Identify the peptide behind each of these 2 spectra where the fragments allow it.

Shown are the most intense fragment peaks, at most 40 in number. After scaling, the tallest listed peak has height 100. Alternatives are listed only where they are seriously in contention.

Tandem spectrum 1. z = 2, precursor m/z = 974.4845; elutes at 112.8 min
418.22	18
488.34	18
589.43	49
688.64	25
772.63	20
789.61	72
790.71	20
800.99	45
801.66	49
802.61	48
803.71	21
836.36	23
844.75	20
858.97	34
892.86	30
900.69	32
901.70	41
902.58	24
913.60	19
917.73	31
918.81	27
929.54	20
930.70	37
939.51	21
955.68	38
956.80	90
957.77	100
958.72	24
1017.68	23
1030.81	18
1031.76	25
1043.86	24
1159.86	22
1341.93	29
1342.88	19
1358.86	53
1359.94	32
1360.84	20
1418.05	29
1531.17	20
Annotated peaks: 488.34 (y4); 589.43 (y5); 688.64 (y6); 917.73 (y8); 1030.81 (y9); 1418.05 (y12); 1531.17 (y13); 418.22 (b3); 1031.76 (b8); 901.70 (b15++); 900.69 (b7-H2O); 1341.93 (b11-H2O); 772.63 (y7-NH3 or b6-NH3); 789.61 (b6 or y7); 1159.86 (y10 or b9)
Rank 1: C(+57.02)AE(+57.02)LEEELKTVTNNLK
Match probability: 80%

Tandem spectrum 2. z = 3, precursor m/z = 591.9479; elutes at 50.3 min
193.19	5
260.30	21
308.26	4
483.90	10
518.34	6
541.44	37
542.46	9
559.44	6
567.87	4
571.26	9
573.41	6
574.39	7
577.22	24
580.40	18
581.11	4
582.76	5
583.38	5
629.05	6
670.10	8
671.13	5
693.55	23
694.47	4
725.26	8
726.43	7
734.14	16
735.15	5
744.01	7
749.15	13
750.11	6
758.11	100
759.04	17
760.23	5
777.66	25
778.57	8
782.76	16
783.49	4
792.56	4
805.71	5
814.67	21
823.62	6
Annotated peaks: 260.30 (y2); 518.34 (y4); 483.90 (y7++); 541.44 (y8++); 670.10 (y10++); 734.14 (y11++); 777.66 (y12++); 308.26 (b2); 629.05 (b9++); 758.11 (b11++); 814.67 (b12++); 749.15 (b11-H2O++); 193.19 (a1); 693.55 (b10++ or b5)
Rank 1: (+57.02)-YSQKEDRYEEEIK
Match probability: 85%

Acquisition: The sample comes from Homo sapiens. Sample conditions: material: carotid atherosclerotic plaque tissue; clinical group: carotid atherosclerosis; method: SDS-PAGE in-gel tryptic digest, label-free LC-MS/MS; fraction: gel band 14. Digestion enzyme: trypsin. The experiment used CID for fragmentation. The fragment scans are low resolution (about ±0.5 m/z).